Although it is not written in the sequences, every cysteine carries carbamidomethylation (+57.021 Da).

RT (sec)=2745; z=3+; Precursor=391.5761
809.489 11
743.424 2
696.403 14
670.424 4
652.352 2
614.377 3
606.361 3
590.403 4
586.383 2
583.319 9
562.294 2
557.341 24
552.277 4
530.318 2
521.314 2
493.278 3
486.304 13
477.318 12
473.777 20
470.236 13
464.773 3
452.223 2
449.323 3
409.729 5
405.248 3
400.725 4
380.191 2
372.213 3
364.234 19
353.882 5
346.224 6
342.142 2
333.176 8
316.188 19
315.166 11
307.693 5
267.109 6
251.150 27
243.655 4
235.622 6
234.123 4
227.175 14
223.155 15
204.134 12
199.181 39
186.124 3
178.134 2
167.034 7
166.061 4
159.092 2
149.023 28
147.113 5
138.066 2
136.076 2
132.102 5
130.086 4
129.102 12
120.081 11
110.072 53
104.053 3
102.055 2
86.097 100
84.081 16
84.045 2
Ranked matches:
- LLHLLLHEGK (99%)
PTMs: none
Chemical formula: C55H93N15O13
Calculated mass: 1171.7077 Da
Mass error: -1.1 ppm
Intensity explained: 76%
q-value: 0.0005
Measured neutral mass: 1171.706 Da
Termini: one end was not made by the enzyme
Residues whose order the peaks leave open: none
Ions assigned: 86.097: imm. L/I, 110.072: imm. H, 199.181: a2, 251.150: int LH, 473.777: y8++, 316.188: y8+++, 364.234: b3, 84.081: imm. K-NH3, 223.155: int LH-CO, 227.175: b2, 696.403: y6, 470.236: y4, 129.102: y1-H2O, 477.318: b4, 204.134: y2, 809.489: y7, 315.166: y3-H2O, 583.319: y5, 333.176: y3, 235.622: y4++, 267.109: int HE, 346.224: b3-H2O, 147.113: y1, 353.882: y9+++, 590.403: b5, 130.086: y1-NH3, 449.323: a4, 405.248: y7++, 493.278: int LLHE, 186.124: y2-H2O, 464.773: y8-H2O++, 452.223: y4-H2O, 521.314: y9-H2O++, 530.318: y9++, 84.045: imm. E-H2O, 102.055: imm. E, 380.191: int LHE

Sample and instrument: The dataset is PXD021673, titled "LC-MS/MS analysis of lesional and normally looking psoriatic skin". organism=Homo sapiens. The sample: material: healthy skin; clinical group: healthy volunteer. Peptides were generated by digestion with trypsin. Tandem mass spectra were obtained on Q Exactive by means of HCD fragmentation.